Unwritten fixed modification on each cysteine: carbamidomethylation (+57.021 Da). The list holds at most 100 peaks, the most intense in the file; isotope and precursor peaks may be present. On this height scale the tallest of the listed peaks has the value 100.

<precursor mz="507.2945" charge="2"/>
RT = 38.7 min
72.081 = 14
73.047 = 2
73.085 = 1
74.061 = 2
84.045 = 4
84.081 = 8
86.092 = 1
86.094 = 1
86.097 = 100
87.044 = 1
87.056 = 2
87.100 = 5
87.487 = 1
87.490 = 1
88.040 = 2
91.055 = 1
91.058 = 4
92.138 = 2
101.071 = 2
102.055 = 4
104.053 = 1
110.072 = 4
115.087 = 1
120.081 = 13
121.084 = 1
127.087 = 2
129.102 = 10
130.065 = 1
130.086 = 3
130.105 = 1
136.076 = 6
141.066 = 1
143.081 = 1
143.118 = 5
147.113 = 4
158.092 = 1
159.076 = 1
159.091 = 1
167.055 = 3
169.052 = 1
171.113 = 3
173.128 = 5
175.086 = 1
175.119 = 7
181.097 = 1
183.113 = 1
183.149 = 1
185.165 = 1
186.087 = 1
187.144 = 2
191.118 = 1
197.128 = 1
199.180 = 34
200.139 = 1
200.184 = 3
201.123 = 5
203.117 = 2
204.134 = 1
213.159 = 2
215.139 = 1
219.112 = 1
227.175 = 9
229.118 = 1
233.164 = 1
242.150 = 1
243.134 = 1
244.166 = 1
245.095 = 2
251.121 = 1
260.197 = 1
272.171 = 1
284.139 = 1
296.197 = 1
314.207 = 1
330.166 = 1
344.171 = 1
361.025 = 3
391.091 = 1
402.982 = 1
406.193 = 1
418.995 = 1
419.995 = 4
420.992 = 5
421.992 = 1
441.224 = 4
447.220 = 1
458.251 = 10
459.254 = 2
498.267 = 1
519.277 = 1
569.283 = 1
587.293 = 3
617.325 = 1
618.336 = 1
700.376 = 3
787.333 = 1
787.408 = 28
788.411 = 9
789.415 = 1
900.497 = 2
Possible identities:
* LISLEPWR 99%
Modifications: none
Theoretical neutral mass: 1012.5706 Da
Matched intensity: 63%
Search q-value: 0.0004
Neutral mass: 1012.574 Da
Order not fixed by the main ion series: P6-W7
Peak identities: {"84.045": "E-18 immonium", "86.097": "L/I immonium", "87.100": "L/I immonium M+1", "102.055": "E immonium", "158.092": "y1-17", "159.091": "W immonium", "173.128": "internal-IS-28", "175.119": "y1", "183.113": "internal-IS-18", "199.180": "a2", "200.184": "a2 M+1", "201.123": "internal-IS", "215.139": "internal-LE-28", "227.175": "b2", "243.134": "internal-LE", "284.139": "internal-PW", "296.197": "b3-18", "314.207": "b3", "330.166": "internal-SLE", "344.171": "y2-17", "441.224": "y3-17", "458.251": "y3", "459.254": "y3 M+1", "569.283": "y4-18", "587.293": "y4", "700.376": "y5", "787.408": "y6", "788.411": "y6 M+1", "789.415": "y6 M+2", "900.497": "y7"}

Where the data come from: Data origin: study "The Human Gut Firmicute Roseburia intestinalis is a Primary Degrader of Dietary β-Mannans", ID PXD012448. The analysed material came from Roseburia intestinalis L1-82. Cleaved with trypsin. Fragmentation: HCD; instrument: Q Exactive.